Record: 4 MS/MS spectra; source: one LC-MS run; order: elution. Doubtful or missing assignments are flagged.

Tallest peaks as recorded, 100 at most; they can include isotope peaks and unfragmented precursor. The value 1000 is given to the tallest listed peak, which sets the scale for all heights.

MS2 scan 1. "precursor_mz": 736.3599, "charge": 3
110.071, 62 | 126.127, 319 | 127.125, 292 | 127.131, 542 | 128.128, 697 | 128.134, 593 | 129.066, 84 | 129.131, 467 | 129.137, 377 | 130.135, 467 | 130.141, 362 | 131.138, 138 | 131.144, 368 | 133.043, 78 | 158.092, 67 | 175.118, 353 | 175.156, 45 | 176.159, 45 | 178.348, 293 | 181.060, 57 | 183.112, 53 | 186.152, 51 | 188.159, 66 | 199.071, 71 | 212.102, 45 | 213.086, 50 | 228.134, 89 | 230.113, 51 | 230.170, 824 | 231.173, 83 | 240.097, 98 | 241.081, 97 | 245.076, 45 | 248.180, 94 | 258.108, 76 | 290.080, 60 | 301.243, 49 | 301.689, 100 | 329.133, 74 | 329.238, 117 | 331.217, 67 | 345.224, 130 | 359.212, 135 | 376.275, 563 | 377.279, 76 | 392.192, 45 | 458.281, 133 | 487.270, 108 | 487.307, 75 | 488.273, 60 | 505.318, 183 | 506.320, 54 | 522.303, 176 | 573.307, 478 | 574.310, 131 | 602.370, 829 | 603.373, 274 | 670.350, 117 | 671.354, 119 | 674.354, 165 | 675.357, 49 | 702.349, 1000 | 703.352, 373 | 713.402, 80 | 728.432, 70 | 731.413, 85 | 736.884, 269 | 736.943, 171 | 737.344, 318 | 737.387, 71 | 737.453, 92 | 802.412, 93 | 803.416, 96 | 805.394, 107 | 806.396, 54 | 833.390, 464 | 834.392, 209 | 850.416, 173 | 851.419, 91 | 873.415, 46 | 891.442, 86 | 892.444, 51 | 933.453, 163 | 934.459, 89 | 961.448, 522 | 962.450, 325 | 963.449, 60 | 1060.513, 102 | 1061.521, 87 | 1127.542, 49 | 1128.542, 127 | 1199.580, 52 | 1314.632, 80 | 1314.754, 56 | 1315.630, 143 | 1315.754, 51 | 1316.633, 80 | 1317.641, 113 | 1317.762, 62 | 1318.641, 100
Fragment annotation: none
ID: no reliable match
Neutral mass: 2206.058 Da

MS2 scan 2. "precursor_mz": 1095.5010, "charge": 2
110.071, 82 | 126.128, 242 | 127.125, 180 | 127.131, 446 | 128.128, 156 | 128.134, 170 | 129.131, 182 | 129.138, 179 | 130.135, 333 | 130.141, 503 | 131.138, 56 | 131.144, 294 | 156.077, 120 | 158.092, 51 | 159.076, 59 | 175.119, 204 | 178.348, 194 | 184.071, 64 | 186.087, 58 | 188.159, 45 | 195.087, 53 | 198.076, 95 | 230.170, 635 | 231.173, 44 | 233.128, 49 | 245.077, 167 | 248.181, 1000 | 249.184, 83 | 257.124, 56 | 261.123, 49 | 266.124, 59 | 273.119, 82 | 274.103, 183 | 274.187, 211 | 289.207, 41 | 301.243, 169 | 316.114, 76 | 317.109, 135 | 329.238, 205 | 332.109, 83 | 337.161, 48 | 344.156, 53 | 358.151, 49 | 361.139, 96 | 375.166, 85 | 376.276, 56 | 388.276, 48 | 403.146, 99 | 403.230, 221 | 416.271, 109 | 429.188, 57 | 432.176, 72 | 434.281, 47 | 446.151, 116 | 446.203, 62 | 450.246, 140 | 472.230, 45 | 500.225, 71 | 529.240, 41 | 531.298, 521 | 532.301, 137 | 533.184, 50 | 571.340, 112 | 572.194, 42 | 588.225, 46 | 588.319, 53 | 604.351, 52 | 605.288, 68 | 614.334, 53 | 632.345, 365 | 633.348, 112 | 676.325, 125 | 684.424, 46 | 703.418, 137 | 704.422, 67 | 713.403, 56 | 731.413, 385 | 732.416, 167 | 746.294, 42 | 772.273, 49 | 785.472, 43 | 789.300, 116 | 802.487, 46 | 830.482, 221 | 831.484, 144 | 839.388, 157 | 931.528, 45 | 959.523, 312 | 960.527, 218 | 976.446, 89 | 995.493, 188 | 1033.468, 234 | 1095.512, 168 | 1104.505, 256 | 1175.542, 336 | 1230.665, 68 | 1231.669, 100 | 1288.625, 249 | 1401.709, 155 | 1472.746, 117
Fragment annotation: none
ID: no peptide assigned
Neutral mass: 2188.987 Da

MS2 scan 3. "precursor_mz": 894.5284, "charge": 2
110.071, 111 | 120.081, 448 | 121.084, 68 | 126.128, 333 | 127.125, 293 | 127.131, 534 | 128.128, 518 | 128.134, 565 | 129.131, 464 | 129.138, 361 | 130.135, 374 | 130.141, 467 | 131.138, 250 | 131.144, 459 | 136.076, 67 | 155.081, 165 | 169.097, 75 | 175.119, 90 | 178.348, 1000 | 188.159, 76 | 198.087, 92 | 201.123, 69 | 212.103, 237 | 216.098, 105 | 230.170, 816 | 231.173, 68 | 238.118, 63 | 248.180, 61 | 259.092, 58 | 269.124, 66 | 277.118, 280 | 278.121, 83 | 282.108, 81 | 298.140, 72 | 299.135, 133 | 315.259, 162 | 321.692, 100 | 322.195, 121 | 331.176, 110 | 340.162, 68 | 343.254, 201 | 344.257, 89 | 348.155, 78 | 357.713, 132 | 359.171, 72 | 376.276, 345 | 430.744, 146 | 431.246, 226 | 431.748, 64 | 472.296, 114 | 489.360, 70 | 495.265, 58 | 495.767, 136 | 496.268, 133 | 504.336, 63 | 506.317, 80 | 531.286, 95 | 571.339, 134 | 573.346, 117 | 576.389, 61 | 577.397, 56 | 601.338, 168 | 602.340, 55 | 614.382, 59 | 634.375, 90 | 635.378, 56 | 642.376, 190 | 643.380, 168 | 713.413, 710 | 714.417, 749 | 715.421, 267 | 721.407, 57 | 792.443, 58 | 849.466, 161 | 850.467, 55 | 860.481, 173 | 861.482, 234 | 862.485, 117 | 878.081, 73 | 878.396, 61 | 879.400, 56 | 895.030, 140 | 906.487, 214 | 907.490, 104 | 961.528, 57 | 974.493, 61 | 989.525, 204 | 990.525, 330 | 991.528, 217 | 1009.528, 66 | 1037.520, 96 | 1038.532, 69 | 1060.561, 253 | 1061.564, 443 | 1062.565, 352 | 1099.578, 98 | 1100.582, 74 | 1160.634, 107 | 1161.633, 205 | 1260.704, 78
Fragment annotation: 376.28 y1, 489.36 y2, 576.39 y3, 343.25 b1, 472.30 b2, 601.34 b3, 714.42 b4, 1099.58 b7, 315.26 a1, 573.35 a3, 230.17 tag ion, 126.13 reporter, 127.13 reporter, 127.13 reporter, 128.13 reporter, 128.13 reporter, 129.13 reporter, 129.14 reporter, 130.14 reporter, 130.14 reporter, 131.14 reporter, 131.14 reporter, 231.17 tag ion+i, 344.26 b1+i, 602.34 b3+i, 715.42 b4+i, 1100.58 b7+i
ID: [+229.1629]-LEELQQELSLK[+229.1629] (0.95)
Calculated mass: 1787.0446 Da | Explained intensity: 43% | Bond coverage: 8 of 10 | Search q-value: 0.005 | Protein match: Leucine-rich repeat-containing protein 45 (LRRC45, Q96CN5) | Position in protein: 551-561 | Taxon: Homo sapiens | Neutral mass: 1787.042 Da | Order not fixed by the main ion series: Q5-E7

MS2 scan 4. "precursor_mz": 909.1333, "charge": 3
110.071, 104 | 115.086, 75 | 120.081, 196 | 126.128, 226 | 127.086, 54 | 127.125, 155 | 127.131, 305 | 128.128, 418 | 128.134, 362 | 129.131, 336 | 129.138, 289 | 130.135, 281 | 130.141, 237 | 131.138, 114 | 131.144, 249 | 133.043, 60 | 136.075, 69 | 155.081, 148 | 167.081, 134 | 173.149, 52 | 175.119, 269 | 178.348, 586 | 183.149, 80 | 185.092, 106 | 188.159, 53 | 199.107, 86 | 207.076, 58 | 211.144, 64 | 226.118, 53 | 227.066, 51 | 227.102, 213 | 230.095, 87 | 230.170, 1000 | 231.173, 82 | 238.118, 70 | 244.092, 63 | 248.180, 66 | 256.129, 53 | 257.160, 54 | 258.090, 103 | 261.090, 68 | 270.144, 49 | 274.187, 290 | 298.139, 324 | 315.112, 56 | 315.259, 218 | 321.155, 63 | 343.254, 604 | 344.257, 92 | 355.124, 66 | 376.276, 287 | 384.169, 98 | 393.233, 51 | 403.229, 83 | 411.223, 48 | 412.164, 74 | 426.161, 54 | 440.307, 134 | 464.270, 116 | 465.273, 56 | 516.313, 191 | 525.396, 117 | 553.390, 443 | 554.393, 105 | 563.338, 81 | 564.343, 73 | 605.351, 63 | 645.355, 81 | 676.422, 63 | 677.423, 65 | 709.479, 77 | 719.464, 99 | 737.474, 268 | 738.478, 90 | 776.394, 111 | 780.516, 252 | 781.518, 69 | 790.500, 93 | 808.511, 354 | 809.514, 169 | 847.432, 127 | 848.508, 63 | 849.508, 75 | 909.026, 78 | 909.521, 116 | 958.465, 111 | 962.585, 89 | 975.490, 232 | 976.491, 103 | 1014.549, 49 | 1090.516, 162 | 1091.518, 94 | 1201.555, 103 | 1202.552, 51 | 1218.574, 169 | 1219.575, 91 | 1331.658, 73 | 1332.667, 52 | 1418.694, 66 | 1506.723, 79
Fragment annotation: none
ID: unassigned
Neutral mass: 2724.378 Da

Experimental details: Species listed for the study: Homo sapiens and Mus musculus. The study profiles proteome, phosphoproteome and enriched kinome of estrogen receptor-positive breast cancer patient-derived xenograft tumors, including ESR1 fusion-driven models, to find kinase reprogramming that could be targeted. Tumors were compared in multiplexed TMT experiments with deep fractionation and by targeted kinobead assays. Cryo-pulverized tumors lysed in 8M urea, LysC/trypsin digested, TMT11 labelled, high-pH RP fractionated (96 to 25 fractions); Fe-NTA phosphopeptide enrichment; Easy-nLC 1200 with Orbitrap Fusion Lumos, HCD. Conditions of this sample: material: patient-derived xenograft tumor; clinical group: ER-positive breast cancer; fraction: 04. The enzyme used for digestion was trypsin. The fragmentation method was HCD.